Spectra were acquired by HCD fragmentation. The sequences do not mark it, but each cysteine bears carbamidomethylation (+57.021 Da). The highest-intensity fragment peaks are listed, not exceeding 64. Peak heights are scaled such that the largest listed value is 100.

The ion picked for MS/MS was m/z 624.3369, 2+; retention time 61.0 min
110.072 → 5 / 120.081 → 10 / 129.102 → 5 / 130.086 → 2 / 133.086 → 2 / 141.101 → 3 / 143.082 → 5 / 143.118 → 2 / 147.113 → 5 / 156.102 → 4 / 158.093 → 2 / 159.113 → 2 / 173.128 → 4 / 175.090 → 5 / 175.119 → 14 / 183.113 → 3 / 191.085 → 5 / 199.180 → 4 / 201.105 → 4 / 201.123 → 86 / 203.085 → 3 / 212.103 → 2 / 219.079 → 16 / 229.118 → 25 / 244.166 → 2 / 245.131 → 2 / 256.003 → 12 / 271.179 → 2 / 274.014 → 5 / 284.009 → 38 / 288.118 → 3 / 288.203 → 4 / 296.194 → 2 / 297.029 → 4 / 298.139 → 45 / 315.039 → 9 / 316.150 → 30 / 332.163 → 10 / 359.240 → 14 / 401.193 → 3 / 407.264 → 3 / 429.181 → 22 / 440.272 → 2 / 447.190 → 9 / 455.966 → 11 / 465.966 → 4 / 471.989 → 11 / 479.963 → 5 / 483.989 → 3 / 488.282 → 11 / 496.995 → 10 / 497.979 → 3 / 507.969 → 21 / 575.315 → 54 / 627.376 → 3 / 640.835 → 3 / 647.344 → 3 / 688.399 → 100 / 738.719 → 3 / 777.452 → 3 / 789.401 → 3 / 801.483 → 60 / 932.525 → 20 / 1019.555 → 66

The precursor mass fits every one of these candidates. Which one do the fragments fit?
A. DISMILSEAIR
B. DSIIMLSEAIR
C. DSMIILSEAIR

A

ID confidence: confident, 99%
Fragment annotation:
* 175.119 = y1
* 288.203 = y2
* 359.240 = y3
* 488.282 = y4
* 575.315 = y5
* 688.399 = y6
* 801.483 = y7
* 932.525 = y8
* 1019.555 = y9
* 229.118 = b2
* 316.150 = b3
* 447.190 = b4
* 158.093 = y1-NH3
* 271.179 = y2-NH3
* 298.139 = b3-H2O
* 429.181 = b4-H2O
* 201.123 = a2
* 191.085 = int SM-CO
* 219.079 = int SM
* 245.131 = int MI
* 288.118 = int SEA
* 332.163 = int ISM